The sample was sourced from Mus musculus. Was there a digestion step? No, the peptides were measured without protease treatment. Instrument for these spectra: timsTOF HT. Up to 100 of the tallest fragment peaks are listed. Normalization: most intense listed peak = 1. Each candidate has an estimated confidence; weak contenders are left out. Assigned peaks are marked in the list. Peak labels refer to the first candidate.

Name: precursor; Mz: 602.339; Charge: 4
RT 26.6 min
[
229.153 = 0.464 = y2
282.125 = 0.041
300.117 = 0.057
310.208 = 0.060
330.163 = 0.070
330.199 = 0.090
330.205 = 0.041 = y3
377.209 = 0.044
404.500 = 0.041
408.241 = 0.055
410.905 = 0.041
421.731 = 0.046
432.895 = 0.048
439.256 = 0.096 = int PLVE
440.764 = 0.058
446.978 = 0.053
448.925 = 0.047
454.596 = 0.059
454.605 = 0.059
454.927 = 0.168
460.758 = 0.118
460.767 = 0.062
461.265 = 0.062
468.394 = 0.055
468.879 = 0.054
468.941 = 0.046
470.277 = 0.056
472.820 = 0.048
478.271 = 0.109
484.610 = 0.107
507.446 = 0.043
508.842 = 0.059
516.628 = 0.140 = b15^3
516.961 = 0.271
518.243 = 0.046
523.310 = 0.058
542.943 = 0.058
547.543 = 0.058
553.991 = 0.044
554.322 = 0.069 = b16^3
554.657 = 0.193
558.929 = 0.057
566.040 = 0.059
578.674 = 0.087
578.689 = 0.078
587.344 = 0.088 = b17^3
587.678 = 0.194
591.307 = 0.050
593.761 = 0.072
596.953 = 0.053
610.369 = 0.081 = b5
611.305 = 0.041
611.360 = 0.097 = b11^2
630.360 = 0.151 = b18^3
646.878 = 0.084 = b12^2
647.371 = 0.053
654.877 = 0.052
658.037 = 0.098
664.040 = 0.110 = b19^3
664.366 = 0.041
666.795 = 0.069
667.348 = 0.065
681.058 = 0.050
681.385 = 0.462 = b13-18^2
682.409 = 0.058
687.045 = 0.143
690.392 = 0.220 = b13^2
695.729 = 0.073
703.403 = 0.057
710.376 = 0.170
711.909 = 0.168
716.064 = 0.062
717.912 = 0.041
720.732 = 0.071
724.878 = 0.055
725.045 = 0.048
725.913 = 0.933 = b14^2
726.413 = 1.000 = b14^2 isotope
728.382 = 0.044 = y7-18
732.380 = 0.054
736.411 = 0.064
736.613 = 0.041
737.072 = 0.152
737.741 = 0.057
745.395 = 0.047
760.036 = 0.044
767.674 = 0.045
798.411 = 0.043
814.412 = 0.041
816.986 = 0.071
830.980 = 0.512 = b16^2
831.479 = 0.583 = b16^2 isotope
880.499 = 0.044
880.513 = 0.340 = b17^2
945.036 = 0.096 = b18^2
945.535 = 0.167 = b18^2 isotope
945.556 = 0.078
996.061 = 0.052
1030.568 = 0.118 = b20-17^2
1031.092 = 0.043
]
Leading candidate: RPVKEPRSLSAASAPLVETSTPL (confidence 99%)
Mods: none | Cleavages seen: 12 of 22 | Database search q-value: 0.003 | From protein: ProSAAS (Pcsk1n, Q9QXV0) | Position in protein: 35-57 | Taxon: Mus musculus | Observed mass: 2405.327 Da